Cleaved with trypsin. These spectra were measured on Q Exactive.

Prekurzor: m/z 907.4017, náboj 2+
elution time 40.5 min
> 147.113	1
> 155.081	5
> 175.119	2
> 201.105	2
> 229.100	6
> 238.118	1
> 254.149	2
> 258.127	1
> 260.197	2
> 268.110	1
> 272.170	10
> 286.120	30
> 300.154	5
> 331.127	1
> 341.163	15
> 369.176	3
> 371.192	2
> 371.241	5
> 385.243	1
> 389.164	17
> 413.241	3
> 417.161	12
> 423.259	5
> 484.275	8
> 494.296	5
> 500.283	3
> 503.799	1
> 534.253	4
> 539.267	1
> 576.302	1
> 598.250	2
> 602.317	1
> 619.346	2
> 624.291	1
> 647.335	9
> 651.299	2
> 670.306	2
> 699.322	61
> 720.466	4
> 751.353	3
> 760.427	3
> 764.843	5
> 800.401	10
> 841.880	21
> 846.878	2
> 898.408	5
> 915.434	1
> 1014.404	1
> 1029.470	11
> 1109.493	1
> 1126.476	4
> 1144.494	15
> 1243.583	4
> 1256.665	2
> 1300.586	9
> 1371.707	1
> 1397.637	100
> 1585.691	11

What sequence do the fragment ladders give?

The neutral mass calculated from the precursor m/z 907.4017 and charge 2+ is 1812.789 Da.

Reading the y ions from the C-terminus, with water plus a proton (19.018) as the start:
y1 175.119: +156.101 = R
y2 272.170: +97.051 = P
y3 371.241: +99.071 = V
y4 500.283: +129.042 = E
y6 800.401: +300.118 = a gap consistent with H + Y, or N + W
y7 915.434: +115.033 = D
y8 1029.470: +114.036 = N
y9 1144.494: +115.024 = D
y? 1300.586: +156.092 = a gap consistent with R, or G + V
y? 1397.637: +97.051 = P
y? 1585.691: +188.054 = a gap consistent with G + M
Final y -> MH+: 228.11 = a gap consistent with D + L/I, or E + V, or M + P, or N + N

The b series goes from the N-terminus, and its starting value is a proton (1.007):
b2 229.100: +228.093 = a gap consistent with D + L/I, or E + V, or M + P, or N + N
b3 286.120: +57.020 = G
b4 417.161: +131.041 = M
b? 670.306: +253.145 = a gap consistent with P + R
b? 1014.404: +344.098 = an open gap

These singly charged ions give only part of the sequence: <gap 228.093>GMP<gap 156.092>DND<gap 300.118>EVPR.

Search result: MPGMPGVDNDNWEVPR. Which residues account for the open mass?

Gap 228.093 -> MP (228.093)
Gap 156.092 -> GV (156.090)
Gap 300.118 -> NW (300.122)
Its calculated mass is 1812.792 Da, and the precursor gives 1812.789.

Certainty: near certain, 99%
Annotated peaks:
internal PG 155.081
y1 175.119
a2 201.105
b2 229.100
internal PGV 254.149
a3 258.127
b3-H2O 268.110
y2 272.170
b3 286.120
internal PGVD 369.176
y3 371.241
a4 389.164
b4 417.161
y4 500.283
b7 670.306
y12(2+) 699.322
y13(2+) 764.843
y6 800.401
y15(2+) 841.880
y7 915.434
b10 1014.404
y8 1029.470
y9-H2O 1126.476
y9 1144.494
y11 1300.586
y12 1397.637
y14 1585.691